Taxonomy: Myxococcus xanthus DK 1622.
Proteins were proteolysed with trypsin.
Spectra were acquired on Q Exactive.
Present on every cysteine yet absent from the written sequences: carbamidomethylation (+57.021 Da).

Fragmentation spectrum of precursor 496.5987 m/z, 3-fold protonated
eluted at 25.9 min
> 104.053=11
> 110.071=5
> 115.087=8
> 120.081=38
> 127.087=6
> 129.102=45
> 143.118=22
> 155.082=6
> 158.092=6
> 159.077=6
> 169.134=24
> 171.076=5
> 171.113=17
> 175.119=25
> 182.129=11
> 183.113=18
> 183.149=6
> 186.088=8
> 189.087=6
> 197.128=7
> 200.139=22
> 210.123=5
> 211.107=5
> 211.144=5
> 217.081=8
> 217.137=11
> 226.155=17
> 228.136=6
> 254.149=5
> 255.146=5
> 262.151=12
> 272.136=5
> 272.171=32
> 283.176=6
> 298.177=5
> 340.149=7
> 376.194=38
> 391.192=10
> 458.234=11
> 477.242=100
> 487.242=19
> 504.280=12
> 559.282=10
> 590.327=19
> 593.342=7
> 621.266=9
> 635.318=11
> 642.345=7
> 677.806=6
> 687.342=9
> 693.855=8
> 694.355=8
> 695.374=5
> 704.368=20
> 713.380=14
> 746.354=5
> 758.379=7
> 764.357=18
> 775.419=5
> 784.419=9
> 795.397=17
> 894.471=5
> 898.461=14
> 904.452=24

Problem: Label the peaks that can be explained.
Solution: y1 at 175.119; y3 at 376.194; y4 at 477.242; y5 at 590.327; y6 at 704.368; b2 at 217.081; b6 at 642.345; b7 at 713.380; b8 at 784.419; b9 at 898.461; y1-NH3 at 158.092; y2-NH3 at 272.136; y6-NH3 at 687.342; y7-NH3 at 758.379; y9-H2O 2+ at 458.234; b7-H2O at 695.374; a2 at 189.087; PLS internal at 298.177

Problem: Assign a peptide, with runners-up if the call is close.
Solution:
- TDKPLSAANITSNR | 99%

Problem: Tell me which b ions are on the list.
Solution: b2, b6, b7, b8 and b9.

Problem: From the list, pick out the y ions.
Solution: y1, y3, y4, y5 and y6.